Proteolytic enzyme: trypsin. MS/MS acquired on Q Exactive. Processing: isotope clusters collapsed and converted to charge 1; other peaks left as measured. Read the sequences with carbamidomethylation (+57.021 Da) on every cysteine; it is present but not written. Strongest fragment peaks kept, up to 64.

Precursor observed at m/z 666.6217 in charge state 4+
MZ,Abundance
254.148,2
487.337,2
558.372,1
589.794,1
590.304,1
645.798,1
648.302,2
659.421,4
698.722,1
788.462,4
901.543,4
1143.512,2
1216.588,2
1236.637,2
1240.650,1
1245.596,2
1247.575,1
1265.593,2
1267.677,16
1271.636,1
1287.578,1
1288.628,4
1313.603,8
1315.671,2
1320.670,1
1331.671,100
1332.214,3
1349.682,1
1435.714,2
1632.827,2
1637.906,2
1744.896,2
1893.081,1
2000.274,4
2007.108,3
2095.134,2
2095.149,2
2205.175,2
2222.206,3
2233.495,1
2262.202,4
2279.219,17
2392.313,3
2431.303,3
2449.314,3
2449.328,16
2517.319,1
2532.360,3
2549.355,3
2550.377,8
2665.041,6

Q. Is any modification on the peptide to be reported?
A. None.

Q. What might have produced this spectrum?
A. LTGLGQSNAALREHNSILETALAKR (99%)

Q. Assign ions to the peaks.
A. 2279.22 y21, 2449.33 y23, 2550.38 y24, 659.42 y6, 901.54 y8, 2262.20 y21-NH3, 788.46 y7, 2431.30 y23-H2O, 2222.21 y20, 2392.31 y22, 2532.36 y24-H2O, 2007.11 y18, 487.34 y4, 1744.90 b17-H2O, 1637.91 y14, 2205.18 y20-NH3, 1632.83 b16-NH3, 254.15 b3-H2O, 698.72 y19+++, 558.37 y5, 1893.08 y17

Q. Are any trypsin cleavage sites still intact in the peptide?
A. 2: after R12 and K24.

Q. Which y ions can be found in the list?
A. y4, y5, y6, y7, y8, y14, y17, y18, y19, y20, y21, y22, y23 and y24.

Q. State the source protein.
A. Golgin subfamily A member 3 (GOLGA3, Q08378), residues 1121 to 1145.